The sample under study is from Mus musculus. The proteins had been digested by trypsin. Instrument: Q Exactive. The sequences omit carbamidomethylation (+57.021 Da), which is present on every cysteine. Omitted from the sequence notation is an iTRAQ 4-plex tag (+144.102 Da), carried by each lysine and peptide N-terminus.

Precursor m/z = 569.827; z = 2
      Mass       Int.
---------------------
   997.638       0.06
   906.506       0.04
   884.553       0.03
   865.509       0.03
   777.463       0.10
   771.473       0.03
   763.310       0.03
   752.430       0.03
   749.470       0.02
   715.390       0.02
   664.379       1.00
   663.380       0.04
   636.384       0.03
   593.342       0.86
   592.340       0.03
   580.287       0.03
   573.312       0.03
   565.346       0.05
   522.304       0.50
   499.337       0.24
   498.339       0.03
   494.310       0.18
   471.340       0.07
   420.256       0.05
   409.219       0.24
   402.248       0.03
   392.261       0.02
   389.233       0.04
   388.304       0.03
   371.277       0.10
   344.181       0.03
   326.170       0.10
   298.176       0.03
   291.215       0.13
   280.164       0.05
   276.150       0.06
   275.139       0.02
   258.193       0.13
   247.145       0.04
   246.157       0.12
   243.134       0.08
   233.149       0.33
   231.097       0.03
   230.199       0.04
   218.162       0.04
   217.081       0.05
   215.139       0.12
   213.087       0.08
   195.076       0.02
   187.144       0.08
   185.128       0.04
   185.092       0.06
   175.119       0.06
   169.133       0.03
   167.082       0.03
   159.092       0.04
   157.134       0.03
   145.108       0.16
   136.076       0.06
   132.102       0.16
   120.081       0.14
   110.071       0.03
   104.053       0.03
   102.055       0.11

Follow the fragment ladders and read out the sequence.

Precursor: m/z 569.827; charge: 2+; neutral mass: 1137.639 Da.

b series (read from the N-terminus; start 1.007, a proton):
b1 246.157: +245.150 = T with the terminal +144.10
b2 409.219: +163.062 = Y
b3 522.304: +113.085 = L/I
b4 593.342: +71.038 = A
b5 664.379: +71.037 = A
b6 777.463: +113.084 = L/I
b7 906.506: +129.043 = E
Last b ion to whole peptide (MH+, less water): 214.13 = possibly L/I + T (order not shown)

From these steps alone: TYLAALE[gap 214.13]. L is written for L/I.

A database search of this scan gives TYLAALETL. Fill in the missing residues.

- TL: calculated 214.132, observed 214.13
Peptide mass: 1137.640 Da (calculated).

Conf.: 0.99
Peak identities:
m/z 132.102: y1
m/z 233.149: y2
m/z 246.157: b1
m/z 409.219: b2
m/z 522.304: b3
m/z 593.342: b4
m/z 664.379: b5
m/z 777.463: b6
m/z 906.506: b7
m/z 215.139: y2-H2O
m/z 344.181: y3-H2O
m/z 218.162: a1
m/z 494.310: a3
m/z 565.346: a4
m/z 636.384: a5
m/z 749.470: a6
m/z 157.134: int(LA-CO)
m/z 185.128: int(LA)
m/z 213.087: int(ET-H2O)
m/z 231.097: int(ET)
m/z 243.134: int(LE)
m/z 102.055: imm(E)
m/z 136.076: imm(Y)
m/z 145.108: tag ion